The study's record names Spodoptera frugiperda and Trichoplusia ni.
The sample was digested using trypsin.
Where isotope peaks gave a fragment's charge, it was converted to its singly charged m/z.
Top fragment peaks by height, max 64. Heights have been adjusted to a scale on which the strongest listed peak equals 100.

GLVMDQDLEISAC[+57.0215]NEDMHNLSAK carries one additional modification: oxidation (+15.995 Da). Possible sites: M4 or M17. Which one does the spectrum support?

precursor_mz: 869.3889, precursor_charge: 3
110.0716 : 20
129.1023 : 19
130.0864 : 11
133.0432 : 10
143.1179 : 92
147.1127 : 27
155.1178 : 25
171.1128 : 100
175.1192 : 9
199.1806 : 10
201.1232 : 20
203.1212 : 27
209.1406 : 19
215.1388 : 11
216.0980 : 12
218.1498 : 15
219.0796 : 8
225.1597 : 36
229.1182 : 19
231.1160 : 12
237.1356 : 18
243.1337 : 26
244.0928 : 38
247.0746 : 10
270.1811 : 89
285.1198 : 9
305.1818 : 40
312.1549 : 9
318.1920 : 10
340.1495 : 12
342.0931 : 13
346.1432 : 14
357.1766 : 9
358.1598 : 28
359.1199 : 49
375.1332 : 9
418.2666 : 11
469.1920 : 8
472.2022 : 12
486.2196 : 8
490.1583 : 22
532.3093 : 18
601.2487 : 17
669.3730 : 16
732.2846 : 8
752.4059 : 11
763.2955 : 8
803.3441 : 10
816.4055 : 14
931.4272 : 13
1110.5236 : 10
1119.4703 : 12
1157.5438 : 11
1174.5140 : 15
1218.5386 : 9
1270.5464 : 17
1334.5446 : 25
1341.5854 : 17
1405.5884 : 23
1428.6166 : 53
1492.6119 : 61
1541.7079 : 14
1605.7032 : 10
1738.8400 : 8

The signal assigned to y11 at 1334.5446, y12 at 1405.5884 and y13 at 1492.6119 is compatible with M17 and not with M4. M17 bears the modification, and the peptide is GLVMDQDLEISAC[+57.0215]NEDM[+15.9949]HNLSAK.

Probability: 99%
What each peak is:
- b2, 171.1128
- a2, 143.1179
- b3, 270.1811
- y13, 1492.6119
- y13-CH4SO, 1428.6166
- DQD internal, 359.1199
- y3, 305.1818
- DQ internal, 244.0928
- DLE internal, 358.1598
- VM-CO internal, 203.1212
- y1, 147.1127
- LE internal, 243.1337
- y11, 1334.5446
- y12, 1405.5884
- MDQD internal, 490.1583
- imm(H), 110.0716
- y2-NH3, 201.1232
- y1-H2O, 129.1023
- DL internal, 229.1182
- y5, 532.3093
- y12-CH4SO, 1341.5854
- y11-CH4SO, 1270.5464
- y6, 669.3730
- y10, 1174.5140
- y2, 218.1498
- y14-CH4SO, 1541.7079
- y7, 816.4055
- VMD internal, 346.1432
- y8, 931.4272
- DQ-CO internal, 216.0980
- DLE-H2O internal, 340.1495
- DQDL internal, 472.2022
- VM internal, 231.1160
- LE-CO internal, 215.1388
- y1-NH3, 130.0864
- y4, 418.2666
- y7-CH4SO, 752.4059
- imm(C(cam)), 133.0432
- MD internal, 247.0746
- y10-CH4SO, 1110.5236
- y14, 1605.7032
- y14²⁺, 803.3441
- MDQ internal, 375.1332
- QDL internal, 357.1766
- y21²⁺, 1218.5386
- QDLE internal, 486.2196
- MD-CO internal, 219.0796